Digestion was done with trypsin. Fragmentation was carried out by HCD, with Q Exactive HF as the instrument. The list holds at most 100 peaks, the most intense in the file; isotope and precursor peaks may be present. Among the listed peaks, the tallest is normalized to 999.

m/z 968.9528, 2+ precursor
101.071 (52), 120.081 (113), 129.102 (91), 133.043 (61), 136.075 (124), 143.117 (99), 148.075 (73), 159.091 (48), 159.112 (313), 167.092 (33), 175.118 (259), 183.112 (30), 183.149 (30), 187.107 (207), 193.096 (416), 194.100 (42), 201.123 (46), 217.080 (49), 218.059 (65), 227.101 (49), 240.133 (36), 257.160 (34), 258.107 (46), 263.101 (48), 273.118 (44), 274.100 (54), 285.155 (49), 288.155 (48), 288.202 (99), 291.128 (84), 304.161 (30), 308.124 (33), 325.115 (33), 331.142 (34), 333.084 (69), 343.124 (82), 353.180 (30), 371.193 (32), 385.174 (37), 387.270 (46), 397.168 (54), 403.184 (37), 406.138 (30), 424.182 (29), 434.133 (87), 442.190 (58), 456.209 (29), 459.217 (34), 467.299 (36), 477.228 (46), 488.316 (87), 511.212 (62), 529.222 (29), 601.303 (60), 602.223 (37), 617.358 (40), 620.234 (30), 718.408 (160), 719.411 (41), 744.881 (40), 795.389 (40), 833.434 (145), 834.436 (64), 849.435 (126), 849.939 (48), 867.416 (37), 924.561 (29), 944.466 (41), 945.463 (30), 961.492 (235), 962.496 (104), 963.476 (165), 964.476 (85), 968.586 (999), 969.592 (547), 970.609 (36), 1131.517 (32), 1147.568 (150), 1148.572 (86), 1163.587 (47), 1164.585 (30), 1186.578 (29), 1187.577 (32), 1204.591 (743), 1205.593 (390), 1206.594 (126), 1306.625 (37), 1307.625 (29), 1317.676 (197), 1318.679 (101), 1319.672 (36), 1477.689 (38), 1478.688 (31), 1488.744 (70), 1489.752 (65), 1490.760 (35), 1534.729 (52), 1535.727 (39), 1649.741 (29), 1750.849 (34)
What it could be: {"SVTDGC[Carbamidomethyl]IGWQDTETVLR": 0.99}
Modifications: carbamidomethylation on C6
Formula: C81H129N23O30S
Monoisotopic mass: 1935.8996 Da
Error: -4.4 ppm
Intensity explained: 50%
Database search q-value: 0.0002
Residues whose order the peaks leave open: S1-V2, G5-C6
Fragment ions:
  175.118 y1
  288.202 y2
  387.270 y3
  488.316 y4
  617.358 y5
  718.408 y6
  833.434 y7
  961.492 y8
  1147.568 y9
  1204.591 y10
  1317.676 y11
  1534.729 y13
  1649.741 y14
  187.107 b2
  288.155 b3
  403.184 b4
  620.234 b6
  944.466 y8-NH3
  1186.578 y10-H2O
  385.174 b4-H2O
  442.190 b5-H2O
  602.223 b6-H2O
  159.112 a2
  183.112 internal VT-H2O
  201.123 internal VT
  217.080 internal TD
  218.059 internal GC[Carbamidomethyl]
  274.100 internal TDG
  331.142 internal GC[Carbamidomethyl]I
  333.084 internal DGC[Carbamidomethyl]
  434.133 internal TDGC[Carbamidomethyl]
  101.071 immonium Q
  133.043 immonium C(cam)
  159.091 immonium W
  719.411 y6 isotope
  834.436 y7 isotope
  945.463 y8-NH3 isotope
  962.496 y8 isotope
  1148.572 y9 isotope
  1187.577 y10-H2O isotope
  1205.593 y10 isotope
  1206.594 y10 2nd isotope
  1318.679 y11 isotope
  1319.672 y11 2nd isotope
  1535.727 y13 isotope